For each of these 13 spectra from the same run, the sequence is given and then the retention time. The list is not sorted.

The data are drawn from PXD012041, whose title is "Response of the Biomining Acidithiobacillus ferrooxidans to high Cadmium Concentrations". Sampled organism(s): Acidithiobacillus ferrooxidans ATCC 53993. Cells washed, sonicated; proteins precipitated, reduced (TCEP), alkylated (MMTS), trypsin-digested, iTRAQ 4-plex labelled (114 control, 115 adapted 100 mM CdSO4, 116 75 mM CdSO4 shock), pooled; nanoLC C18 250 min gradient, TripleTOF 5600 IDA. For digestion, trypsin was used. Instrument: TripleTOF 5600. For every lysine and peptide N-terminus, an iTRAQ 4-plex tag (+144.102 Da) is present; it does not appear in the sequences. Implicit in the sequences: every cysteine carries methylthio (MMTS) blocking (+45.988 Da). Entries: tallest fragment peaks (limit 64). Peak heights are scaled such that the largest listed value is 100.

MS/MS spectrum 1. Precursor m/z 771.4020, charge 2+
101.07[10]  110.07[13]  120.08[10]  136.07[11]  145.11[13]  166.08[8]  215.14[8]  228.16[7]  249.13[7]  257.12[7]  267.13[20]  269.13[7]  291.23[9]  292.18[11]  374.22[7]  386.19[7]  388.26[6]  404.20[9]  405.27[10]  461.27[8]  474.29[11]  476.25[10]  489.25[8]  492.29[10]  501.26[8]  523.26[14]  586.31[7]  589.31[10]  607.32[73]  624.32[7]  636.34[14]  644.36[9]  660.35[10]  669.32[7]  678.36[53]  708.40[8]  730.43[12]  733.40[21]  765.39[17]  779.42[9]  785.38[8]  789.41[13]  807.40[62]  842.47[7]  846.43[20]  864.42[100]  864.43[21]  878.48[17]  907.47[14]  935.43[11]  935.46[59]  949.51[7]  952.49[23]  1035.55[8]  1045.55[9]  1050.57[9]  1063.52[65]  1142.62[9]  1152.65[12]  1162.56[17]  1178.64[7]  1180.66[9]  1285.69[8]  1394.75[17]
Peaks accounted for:
  166.08 y(1) +F
  267.13 y(2) +T
  292.18 b(1) +F
  405.27 b(2) +L
  492.29 b(3) +S
  607.32 b(4) +D
  678.36 b(5) +A
  807.40 b(6) +E
  864.42 b(7) +G
  935.46 b(8) +A
  1063.52 b(9) +Q
  1162.56 b(10) +V
  249.13 y(2)-H2O
  474.29 b(3)-H2O
  589.31 b(4)-H2O
  660.35 b(5)-H2O
  846.43 b(7)-H2O
  907.47 a(8)
  257.12 int GAQ
  101.07 Q immonium
  120.08 F immonium
  145.11 intact tag
Possible sequences:
1) FLSDAEGAQVLTF	firm, 99%
RT: 141.0 min

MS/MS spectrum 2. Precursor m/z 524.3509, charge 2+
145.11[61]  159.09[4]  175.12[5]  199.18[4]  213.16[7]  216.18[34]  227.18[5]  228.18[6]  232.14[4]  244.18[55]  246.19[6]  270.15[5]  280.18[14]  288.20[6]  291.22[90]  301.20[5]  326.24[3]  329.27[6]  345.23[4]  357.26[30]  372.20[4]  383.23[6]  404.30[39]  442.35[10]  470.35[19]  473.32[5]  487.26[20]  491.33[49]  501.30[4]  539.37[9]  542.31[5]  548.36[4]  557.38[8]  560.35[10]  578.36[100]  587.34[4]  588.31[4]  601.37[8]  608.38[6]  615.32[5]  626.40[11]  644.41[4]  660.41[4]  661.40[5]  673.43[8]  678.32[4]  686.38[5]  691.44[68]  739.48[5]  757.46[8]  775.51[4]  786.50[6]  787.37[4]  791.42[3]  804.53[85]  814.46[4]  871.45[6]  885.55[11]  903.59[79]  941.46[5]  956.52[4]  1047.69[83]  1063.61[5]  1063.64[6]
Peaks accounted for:
  291.22 y(1) +K
  404.30 y(2) +L
  491.33 y(3) +S
  578.36 y(4) +S
  691.44 y(5) +L
  804.53 y(6) +L
  244.18 b(1) +V
  357.26 b(2) +L
  470.35 b(3) +L
  557.38 b(4) +S
  644.41 b(5) +S
  473.32 y(3)-H2O
  560.35 y(4)-H2O
  673.43 y(5)-H2O
  539.37 b(4)-H2O
  626.40 b(5)-H2O
  739.48 b(6)-H2O
  216.18 a(1)
  329.27 a(2)
  442.35 a(3)
  145.11 intact tag
Possible sequences:
1) VLLSSLK	firm, 99%
RT: 80.1 min

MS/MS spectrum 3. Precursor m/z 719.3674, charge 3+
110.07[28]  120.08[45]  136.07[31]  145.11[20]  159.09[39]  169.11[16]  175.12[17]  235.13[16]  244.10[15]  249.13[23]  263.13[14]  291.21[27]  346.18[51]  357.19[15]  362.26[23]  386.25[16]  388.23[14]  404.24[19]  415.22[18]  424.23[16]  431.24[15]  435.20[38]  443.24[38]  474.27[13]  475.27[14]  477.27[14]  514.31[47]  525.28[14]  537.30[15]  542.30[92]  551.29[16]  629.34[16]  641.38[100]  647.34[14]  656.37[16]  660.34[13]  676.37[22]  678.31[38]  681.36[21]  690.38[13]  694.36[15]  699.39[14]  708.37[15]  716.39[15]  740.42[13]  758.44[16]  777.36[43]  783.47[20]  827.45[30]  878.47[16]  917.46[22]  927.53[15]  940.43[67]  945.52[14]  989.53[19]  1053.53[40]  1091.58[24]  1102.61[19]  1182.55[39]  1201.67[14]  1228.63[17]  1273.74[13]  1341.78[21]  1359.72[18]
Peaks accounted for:
  175.12 y(1) +R
  435.20 y(3) +ME
  777.36 y(6) +VQD
  940.43 y(7) +Y
  1182.55 y(9) +EI
  346.18 b(2) +SN
  443.24 b(3) +P
  542.30 b(4) +V
  641.38 b(5) +V
  827.45 b(6) +W
  525.28 b(4)-NH3
  514.31 a(4)
  120.08 F immonium
  136.07 Y immonium
  145.11 intact tag
Possible sequences:
1) SNPVVWFEIYVQDMER	firm, 99%
RT: 187.3 min

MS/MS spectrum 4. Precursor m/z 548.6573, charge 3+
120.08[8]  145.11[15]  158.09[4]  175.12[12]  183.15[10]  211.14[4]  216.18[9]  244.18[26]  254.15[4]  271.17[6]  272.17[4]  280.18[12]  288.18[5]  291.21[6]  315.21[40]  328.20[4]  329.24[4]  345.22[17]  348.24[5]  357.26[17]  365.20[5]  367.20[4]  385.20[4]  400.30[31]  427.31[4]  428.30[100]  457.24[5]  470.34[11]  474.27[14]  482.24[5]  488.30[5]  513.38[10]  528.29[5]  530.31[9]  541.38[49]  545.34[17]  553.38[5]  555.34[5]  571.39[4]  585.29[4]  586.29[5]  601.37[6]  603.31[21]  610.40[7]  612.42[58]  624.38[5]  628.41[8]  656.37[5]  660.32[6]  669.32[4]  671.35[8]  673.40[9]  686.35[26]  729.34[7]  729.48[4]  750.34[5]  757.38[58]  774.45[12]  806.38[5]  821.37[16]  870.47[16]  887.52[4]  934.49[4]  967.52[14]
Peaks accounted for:
  175.12 y(1) +R
  545.34 y(5)
  673.40 y(6) +Q
  774.45 y(7) +T
  887.52 y(8) +I
  244.18 b(1) +V
  357.26 b(2) +I
  470.34 b(3) +L
  571.39 b(4) +T
  628.41 b(5) +G
  158.09 y(1)-NH3
  656.37 y(6)-NH3
  328.20 y(6)-H2O(2+)
  528.29 y(10)-H2O(2+)
  553.38 b(4)-H2O
  610.40 b(5)-H2O
  216.18 a(1)
  145.11 intact tag
Possible sequences:
1) VILTGEITQGLTVR	firm, 99%
RT: 119.1 min

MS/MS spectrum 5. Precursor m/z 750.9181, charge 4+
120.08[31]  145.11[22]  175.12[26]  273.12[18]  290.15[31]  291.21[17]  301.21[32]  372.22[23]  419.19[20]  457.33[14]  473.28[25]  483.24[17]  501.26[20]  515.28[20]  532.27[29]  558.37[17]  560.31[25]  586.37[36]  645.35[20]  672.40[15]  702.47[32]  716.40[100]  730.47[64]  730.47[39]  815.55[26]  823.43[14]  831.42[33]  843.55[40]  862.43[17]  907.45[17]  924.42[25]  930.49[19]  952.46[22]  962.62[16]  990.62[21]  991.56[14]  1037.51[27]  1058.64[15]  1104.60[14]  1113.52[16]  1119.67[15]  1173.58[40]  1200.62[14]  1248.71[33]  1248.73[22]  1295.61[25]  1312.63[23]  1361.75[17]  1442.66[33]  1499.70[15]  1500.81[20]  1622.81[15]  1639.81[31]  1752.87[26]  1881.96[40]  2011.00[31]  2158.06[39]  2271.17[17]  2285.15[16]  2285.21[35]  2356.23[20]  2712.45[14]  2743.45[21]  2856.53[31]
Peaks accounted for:
  175.12 y(1) +R
  290.15 y(2) +D
  419.19 y(3) +E
  532.27 y(4) +I
  645.35 y(5) +I
  716.40 y(6) +A
  831.42 y(7) +D
  930.49 y(8) +V
  1173.58 y(11) +GGE
  1639.81 y(14) +FYR
  1752.87 y(15) +I
  1881.96 y(16) +E
  2011.00 y(17) +E
  2158.06 y(18) +F
  2271.17 y(19) +I
  2743.45 y(22) +AKE
  730.47 b(4)
  843.55 b(5) +I
  990.62 b(6) +F
  1119.67 b(7) +E
  1248.71 b(8) +E
  2285.21 b(17)
  2356.23 b(18) +A
  273.12 y(2)-NH3
  1312.63 y(12)-NH3
  1622.81 y(14)-NH3
  672.40 b(9)-H2O(2+)
  702.47 a(4)
  962.62 a(6)
  1500.81 prec(2+)
  586.37 int AKEI
  120.08 F immonium
  145.11 intact tag
Possible sequences:
1) IAKEIFEEIFYRGGEVDAIIEDR	good, 90%
RT: 183.1 min

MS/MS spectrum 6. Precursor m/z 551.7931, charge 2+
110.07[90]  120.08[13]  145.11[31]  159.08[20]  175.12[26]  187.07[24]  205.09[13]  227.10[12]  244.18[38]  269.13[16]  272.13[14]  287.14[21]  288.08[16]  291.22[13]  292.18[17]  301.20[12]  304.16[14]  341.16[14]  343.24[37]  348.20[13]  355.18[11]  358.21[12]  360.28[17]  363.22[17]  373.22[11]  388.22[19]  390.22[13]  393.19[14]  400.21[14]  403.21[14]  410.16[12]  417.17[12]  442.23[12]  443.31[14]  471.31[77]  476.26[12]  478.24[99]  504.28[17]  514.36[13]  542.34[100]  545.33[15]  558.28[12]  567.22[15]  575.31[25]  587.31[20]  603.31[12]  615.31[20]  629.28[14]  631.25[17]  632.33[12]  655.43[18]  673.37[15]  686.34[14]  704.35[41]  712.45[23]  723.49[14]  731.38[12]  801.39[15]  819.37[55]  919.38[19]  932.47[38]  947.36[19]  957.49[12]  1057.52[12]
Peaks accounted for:
  205.09 y(2) +DA
  244.18 b(1) +V
  343.24 b(2) +V
  471.31 b(3) +Q
  542.34 b(4) +A
  655.43 b(5) +L
  712.45 b(6) +G
  187.07 y(2)-H2O
  443.31 a(3)
Possible sequences:
1) VVQALGEGDA	firm, 99%
RT: 61.8 min

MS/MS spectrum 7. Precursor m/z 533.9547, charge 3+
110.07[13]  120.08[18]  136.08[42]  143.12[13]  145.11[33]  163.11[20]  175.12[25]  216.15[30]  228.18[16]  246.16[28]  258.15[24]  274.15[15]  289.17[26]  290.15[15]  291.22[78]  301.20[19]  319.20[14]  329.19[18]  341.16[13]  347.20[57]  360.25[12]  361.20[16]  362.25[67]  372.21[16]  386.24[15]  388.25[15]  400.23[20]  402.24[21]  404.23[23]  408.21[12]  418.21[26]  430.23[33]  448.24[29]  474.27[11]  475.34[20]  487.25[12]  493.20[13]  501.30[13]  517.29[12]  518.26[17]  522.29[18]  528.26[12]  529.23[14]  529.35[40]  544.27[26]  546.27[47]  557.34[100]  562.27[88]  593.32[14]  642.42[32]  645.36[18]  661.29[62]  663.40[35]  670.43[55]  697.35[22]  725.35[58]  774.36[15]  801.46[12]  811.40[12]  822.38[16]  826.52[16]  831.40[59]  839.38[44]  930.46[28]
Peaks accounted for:
  175.12 y(1) +R
  289.17 y(3) +GG
  418.21 y(4) +E
  546.27 y(5) +Q
  661.29 y(6) +D
  831.40 y(8) +GI
  930.46 y(9) +V
  246.16 b(1) +T
  557.34 b(4) +TPL
  670.43 b(5) +L
  826.52 b(7) +VG
  528.26 y(5)-H2O
  529.23 y(5)-NH3
  329.19 b(2)-H2O
  529.35 a(4)
  145.11 intact tag
Possible sequences:
1) TTPLLVGIDQEGGR	good, 90%
RT: 88.8 min

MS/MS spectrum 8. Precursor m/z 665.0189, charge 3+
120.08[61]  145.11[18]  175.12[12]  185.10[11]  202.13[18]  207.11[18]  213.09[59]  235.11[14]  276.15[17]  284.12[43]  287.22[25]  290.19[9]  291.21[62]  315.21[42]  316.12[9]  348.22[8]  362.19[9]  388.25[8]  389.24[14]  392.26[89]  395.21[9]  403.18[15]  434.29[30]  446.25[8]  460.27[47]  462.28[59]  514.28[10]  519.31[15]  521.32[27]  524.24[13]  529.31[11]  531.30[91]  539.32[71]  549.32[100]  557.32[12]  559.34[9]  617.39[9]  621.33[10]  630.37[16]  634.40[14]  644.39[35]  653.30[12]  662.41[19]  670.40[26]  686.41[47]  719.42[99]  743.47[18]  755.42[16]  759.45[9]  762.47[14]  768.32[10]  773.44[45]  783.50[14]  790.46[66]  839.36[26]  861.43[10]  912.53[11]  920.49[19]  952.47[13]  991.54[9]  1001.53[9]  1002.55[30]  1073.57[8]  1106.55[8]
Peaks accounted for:
  291.21 y(1) +K
  392.26 y(2) +T
  539.32 y(3) +F
  686.41 y(4) +F
  773.44 y(5) +S
  920.49 y(6) +F
  991.54 y(7) +A
  1106.55 y(8) +D
  202.13 b(1) +G
  315.21 b(2) +L
  462.28 b(3) +F
  549.32 b(4) +S
  662.41 b(5) +I
  719.42 b(6) +G
  790.46 b(7) +A
  1002.55 b(9) +PD
  1073.57 b(10) +A
  521.32 y(3)-H2O
  755.42 y(5)-H2O
  531.30 b(4)-H2O
  644.39 b(5)-H2O
  287.22 a(2)
  434.29 a(3)
  634.40 a(5)
  762.47 a(7)
  207.11 int FS-CO
  213.09 int PD
  235.11 int FS
  284.12 int APD
  120.08 F immonium
Possible sequences:
1) GLFSIGAPDAFSFFTK	firm, 99%
Probably mixed in: MIAPILEEIADEYADR/3 at m/z 665.02, with y(1) 175.12, b(2) 389.24, b(3) 460.27, y(4) 524.24, b(4) 557.32, y(6) 768.32, y(7) 839.36
RT: 175.9 min

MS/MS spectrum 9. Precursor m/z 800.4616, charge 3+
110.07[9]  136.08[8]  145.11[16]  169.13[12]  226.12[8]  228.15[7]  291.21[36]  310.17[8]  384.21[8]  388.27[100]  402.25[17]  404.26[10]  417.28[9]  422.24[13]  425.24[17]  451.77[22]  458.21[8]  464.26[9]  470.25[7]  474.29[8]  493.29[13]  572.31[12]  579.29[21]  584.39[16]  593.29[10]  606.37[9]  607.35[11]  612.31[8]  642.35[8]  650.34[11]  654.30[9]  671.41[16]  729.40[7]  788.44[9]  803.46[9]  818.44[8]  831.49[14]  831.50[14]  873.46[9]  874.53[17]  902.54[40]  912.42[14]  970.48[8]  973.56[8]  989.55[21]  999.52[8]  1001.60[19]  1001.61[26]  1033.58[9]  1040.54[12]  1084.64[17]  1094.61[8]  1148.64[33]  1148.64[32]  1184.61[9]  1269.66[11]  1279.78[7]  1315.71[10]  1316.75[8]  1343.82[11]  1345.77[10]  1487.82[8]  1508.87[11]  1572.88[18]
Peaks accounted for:
  291.21 y(1) +K
  493.29 y(3) +AM
  606.37 y(4) +I
  902.54 y(7) +PQA
  451.77 y(7)(2+)
  989.55 y(8) +S
  464.26 b(3) +ATF
  579.29 b(4) +D
  650.34 b(5) +A
  912.42 b(7) +FD
  1184.61 b(8) +K
  788.44 y(6)-NH3
  1084.64 y(9)-H2O
  1033.58 y(16)-NH3(2+)
  612.31 int PQAIAM
  145.11 intact tag
Possible sequences:
1) ATFDAFDKLISPQAIAMK	firm, 99%
RT: 142.2 min

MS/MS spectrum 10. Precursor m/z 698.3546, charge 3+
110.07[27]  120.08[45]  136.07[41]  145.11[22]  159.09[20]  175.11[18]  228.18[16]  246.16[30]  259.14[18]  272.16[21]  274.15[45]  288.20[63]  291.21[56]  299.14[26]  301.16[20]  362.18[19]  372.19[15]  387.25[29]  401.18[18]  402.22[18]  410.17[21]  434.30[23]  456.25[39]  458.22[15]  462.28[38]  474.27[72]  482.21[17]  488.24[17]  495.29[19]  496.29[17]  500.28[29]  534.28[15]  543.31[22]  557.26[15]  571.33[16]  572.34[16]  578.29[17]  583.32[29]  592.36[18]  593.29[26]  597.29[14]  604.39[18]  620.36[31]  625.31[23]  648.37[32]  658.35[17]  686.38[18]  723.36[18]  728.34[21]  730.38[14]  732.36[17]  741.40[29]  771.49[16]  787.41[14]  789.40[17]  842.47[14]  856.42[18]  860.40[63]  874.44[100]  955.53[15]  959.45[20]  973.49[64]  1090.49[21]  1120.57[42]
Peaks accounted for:
  288.20 y(2) +IR
  860.40 y(6)
  274.15 b(1) +E
  474.27 b(3) +IS
  571.33 b(4) +P
  658.35 b(5) +S
  874.44 b(7) +TD
  973.49 b(8) +V
  1120.57 b(9) +F
  456.25 b(3)-H2O
  741.40 b(6)-H2O
  856.42 b(7)-H2O
  120.08 F immonium
  136.07 Y immonium
  145.11 intact tag
Possible sequences:
1) EISPSTDVFIYYMDIR	firm, 99%
RT: 149.9 min

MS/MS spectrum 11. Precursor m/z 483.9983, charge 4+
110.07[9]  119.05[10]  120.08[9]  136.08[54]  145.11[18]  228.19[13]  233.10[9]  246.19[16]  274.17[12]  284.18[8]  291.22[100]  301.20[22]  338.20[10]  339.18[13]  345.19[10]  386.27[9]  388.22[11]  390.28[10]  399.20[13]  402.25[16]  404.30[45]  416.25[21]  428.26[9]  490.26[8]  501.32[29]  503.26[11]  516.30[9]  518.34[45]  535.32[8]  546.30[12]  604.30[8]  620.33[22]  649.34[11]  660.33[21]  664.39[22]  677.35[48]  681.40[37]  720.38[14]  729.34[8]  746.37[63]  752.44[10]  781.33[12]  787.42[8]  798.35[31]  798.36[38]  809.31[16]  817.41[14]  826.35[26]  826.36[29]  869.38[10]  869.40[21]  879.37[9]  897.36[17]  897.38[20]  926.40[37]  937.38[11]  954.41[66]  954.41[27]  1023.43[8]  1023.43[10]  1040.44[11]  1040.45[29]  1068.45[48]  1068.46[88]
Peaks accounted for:
  291.22 y(1) +K
  404.30 y(2) +L
  518.34 y(3) +N
  681.40 y(4) +Y
  752.44 y(5) +A
  620.33 b(4)
  677.35 b(5) +G
  339.18 b(5)(2+)
  826.35 b(6) +C
  897.38 b(7) +A
  954.41 b(8) +G
  1068.45 b(9) +N
  501.32 y(3)-NH3
  664.39 y(4)-NH3
  399.20 b(2)-NH3
  660.33 b(5)-NH3
  809.31 b(6)-NH3
  879.37 b(7)-H2O
  937.38 b(8)-NH3
  535.32 a(3)
  798.35 a(6)
  1040.45 a(9)
  120.08 F immonium
  136.08 Y immonium
  145.11 intact tag
Possible sequences:
1) RDFGGCAGNIAYNLK	firm, 99%
RT: 94.5 min

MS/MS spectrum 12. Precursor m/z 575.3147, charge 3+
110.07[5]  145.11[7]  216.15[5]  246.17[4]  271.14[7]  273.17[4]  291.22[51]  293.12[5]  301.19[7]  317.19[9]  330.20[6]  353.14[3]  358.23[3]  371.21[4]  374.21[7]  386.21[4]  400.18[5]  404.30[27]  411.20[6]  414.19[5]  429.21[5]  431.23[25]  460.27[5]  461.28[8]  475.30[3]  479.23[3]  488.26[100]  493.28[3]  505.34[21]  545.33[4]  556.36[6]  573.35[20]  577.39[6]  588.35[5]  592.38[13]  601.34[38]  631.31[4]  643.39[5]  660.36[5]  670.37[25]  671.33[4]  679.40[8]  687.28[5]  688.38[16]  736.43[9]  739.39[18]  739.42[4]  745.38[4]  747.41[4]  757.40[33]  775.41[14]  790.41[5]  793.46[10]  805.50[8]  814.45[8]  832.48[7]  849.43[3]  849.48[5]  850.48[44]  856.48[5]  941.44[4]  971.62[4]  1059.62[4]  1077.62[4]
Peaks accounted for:
  291.22 y(1) +K
  404.30 y(2) +I
  505.34 y(3) +T
  592.38 y(4) +S
  679.40 y(5) +S
  736.43 y(6) +G
  793.46 y(7) +G
  850.48 y(8) +G
  216.15 b(1) +A
  317.19 b(2) +T
  374.21 b(3) +G
  431.23 b(4) +G
  488.26 b(5) +G
  601.34 b(6) +L
  688.38 b(7) +S
  775.41 b(8) +S
  832.48 y(8)-H2O
  670.37 b(7)-H2O
  757.40 b(8)-H2O
  856.48 b(9)-H2O
  573.35 a(6)
  747.41 a(8)
  271.14 int VGGG
  145.11 intact tag
Possible sequences:
1) ATGGGLSSVGGGSSTIK	firm, 99%
RT: 54.9 min

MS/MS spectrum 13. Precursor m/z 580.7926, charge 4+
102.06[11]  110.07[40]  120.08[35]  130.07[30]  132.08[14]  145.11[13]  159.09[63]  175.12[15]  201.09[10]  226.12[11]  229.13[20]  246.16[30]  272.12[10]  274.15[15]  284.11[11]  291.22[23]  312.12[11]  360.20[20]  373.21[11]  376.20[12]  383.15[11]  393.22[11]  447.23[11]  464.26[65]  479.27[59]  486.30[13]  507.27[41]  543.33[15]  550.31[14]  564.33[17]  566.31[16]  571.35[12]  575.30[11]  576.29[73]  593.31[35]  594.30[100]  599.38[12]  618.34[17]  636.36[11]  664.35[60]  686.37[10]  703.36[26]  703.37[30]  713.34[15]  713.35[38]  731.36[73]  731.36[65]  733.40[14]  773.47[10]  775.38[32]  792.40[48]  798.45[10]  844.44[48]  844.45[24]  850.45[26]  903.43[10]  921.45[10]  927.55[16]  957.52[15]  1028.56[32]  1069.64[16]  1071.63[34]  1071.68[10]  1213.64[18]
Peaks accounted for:
  175.12 y(1) +R
  393.22 y(3) +FA
  464.26 y(4) +A
  593.31 y(5) +E
  664.35 y(6) +A
  792.40 y(7) +Q
  921.45 y(8) +E
  576.29 y(15)(3+)
  246.16 b(1) +T
  360.20 b(2) +N
  507.27 b(3) +F
  594.30 b(4) +S
  731.36 b(5) +H
  844.44 b(6) +L
  957.52 b(7) +L
  479.27 b(7)(2+)
  1028.56 b(8) +A
  550.31 b(9)(2+) +A
  1213.64 b(10) +N
  229.13 y(2)-NH3
  376.20 y(3)-NH3
  447.23 y(4)-NH3
  575.30 y(5)-H2O
  775.38 y(7)-NH3
  903.43 y(8)-H2O
  713.35 b(5)-H2O
  703.37 a(5)
  201.09 int AE
  272.12 int AEA
  102.06 E immonium
  110.07 H immonium
  120.08 F immonium
  159.09 W immonium
  145.11 intact tag
Possible sequences:
1) TNFSHLLAANWEQAEAFAR	firm, 99%
RT: 134.0 min